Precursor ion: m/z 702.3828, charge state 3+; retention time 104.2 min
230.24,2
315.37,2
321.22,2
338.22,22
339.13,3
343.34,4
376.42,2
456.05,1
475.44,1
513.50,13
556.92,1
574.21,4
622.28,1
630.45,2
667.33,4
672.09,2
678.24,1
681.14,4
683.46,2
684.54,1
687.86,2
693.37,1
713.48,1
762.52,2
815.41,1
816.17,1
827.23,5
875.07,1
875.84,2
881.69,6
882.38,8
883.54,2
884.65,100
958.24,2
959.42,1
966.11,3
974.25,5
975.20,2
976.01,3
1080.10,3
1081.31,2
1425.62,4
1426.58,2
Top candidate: (+229.16)-LPLK(+229.16)DSFTYEDYR
Confidence in the match: very strong, 99%
Modifications: a TMT 6/10/11-plex tag on the N-terminus and a TMT 6/10/11-plex tag on K4
Elemental formula: C92[13C]8H151N19[15N]2O28
Mass error: +0.9 ppm
Protein match: Actin-histidine N-methyltransferase (SETD3, Q86TU7)
Residues: 233-245
Taxon: Homo sapiens
Stretches of unproven order: P2-D5, S6-F7, Y9-E10
Annotated peaks: 338.22 = y2; 343.34 = b1; 513.50 = b5(2+); 630.45 = b7(2+); 672.09 = b8-H2O(2+); 681.14 = b8(2+); 827.23 = b10(2+); 882.38 = y12(2+); 884.65 = b11(2+); 966.11 = b12(2+)

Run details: Sampled organism(s): Homo sapiens. Recorded for this sample: run type: fraction series; material: hiPSC-derived pancreatic endocrine cells and adult pancreatic islets (mixed in TMT pool); extract: basic pH reversed-phase peptide fraction. Enzyme: trypsin. MS instrument: Orbitrap Fusion | fragmentation: CID. The fragment scans are low resolution (about ±0.5 m/z).